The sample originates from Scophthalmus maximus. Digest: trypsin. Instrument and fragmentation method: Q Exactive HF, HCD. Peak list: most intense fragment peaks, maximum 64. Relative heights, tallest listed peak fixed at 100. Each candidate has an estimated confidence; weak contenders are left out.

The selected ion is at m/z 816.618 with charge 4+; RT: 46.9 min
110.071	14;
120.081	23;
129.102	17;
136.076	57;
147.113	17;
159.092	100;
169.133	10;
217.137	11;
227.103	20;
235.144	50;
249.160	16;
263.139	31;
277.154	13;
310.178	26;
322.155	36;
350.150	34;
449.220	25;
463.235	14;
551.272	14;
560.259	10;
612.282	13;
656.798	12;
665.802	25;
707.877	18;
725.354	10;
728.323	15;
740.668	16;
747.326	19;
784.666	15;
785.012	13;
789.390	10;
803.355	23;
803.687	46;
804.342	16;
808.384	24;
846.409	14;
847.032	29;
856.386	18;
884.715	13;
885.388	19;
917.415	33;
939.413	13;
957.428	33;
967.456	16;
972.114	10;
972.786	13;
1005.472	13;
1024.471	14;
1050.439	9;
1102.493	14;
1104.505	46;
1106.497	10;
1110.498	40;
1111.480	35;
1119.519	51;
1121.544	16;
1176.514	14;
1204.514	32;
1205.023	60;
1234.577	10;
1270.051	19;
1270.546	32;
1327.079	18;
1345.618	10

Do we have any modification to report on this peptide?
Nope.

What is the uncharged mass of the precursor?
The neutral mass is 3262.443 Da, from (m/z − 1.00728) × 4.

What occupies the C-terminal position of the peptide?
Lysine (K)

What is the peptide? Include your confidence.
1. VYWYLMGMGDDVSMHTAHWHGHNVEYK 90%

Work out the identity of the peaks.
147.113	y1+
310.178	y2+
789.390	y6+
846.409	y7+
808.384	y13++
917.415	y15++
1024.471	y17++
1110.498	y19++
740.668	y19+++
1204.514	y21++
803.355	y21+++
1270.051	y22++
847.032	y22+++
884.715	y23+++
263.139	b2+
449.220	b3+
612.282	b4+
725.354	b5+
129.102	y1-H2O+
235.144	a2+
249.160	int. YL-CO
277.154	int. YL
322.155	int. YW-CO
350.150	int. YW
463.235	int. WYL
110.071	immonium H
136.076	immonium Y
159.092	immonium W
803.687	y21+++ 13C
1205.023	y21++ 13C
1270.546	y22++ 13C
Probably co-isolated: GAWVHPEIDNPEFTQDATMYK (3+, m/z 817.04): b5+ 551.272, y7+ 856.386, y9+ 1104.505, b10+ 1119.519, b12+ 1345.618